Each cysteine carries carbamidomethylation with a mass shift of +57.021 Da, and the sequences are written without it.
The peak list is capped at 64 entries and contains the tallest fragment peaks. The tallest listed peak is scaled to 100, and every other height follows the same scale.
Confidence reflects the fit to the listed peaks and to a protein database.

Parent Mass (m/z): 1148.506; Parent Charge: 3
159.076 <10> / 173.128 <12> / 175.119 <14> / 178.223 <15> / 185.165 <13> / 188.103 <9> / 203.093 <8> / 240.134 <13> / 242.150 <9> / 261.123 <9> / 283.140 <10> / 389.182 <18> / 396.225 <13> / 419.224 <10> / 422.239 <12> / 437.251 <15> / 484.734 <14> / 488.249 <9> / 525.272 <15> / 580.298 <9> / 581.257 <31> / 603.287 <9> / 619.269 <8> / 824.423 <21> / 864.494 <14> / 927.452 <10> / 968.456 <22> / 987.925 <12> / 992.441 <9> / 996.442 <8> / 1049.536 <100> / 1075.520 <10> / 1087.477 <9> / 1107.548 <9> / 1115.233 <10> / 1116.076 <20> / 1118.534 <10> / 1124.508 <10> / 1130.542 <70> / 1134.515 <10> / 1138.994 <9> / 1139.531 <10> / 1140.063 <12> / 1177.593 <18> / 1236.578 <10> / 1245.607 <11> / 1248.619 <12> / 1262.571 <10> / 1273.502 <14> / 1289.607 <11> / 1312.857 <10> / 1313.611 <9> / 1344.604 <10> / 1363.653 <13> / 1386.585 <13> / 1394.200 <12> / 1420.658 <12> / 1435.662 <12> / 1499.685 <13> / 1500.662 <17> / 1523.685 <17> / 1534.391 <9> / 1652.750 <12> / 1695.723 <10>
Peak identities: 175.119 (y1); 437.251 (y3); 824.423 (y8); 1049.536 (y11); 525.272 (y11^2+); 1177.593 (y12); 1363.653 (y14); 1523.685 (y15); 1273.502 (b10); 1386.585 (b11); 580.298 (y12-H2O^2+); 1134.515 (y21-H2O^2+); 283.140 (QPG internal)
Candidate: FCDVKDETYDLLYQ(+0.98)Q(+0.98)CDAQPGASGSGVYVR
Certainty: 0.70
Alternative assignments: FCDVKDETYDLLYQQ(+0.98)CDAQPGASGSGVYVR isolated at M+1 (confidence 0.10); something else (confidence 0.20)

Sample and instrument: Sample from Homo sapiens. For digestion, trypsin was used. MS2 spectra: HCD, acquired on Orbitrap Fusion Lumos.